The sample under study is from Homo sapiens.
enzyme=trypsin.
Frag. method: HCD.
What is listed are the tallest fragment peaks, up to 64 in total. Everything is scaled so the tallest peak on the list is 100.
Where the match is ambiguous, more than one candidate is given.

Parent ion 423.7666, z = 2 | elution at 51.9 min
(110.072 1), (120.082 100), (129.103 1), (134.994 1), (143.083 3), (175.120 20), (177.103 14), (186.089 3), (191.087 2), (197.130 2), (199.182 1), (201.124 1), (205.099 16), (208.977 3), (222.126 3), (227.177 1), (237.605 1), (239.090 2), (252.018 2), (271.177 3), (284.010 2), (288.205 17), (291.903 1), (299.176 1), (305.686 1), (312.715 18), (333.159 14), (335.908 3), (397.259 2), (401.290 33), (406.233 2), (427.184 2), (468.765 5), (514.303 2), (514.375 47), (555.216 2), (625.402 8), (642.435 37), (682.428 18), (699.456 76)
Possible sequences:
- FGQLLLR [near certain]
Modifications: none; Formula: C40H67N11O9; Precursor mass error: +7.5 ppm; Share of listed intensity explained: 86%; From protein: Nuclear receptor subfamily 5 group A member 2 (NR5A2, O00482); Precursor neutral mass: 845.519 Da; Residues the ladder does not order: none
Fragment assignments:
175.120,y1
288.205,y2
401.290,y3
514.375,y4
642.435,y5
699.456,y6
205.099,b2
333.159,b3
271.177,y2-NH3
625.402,y5-NH3
682.428,y6-NH3
177.103,a2
186.089,internal GQ
199.182,internal LL-CO
227.177,internal LL
299.176,internal GQL
120.082,immonium F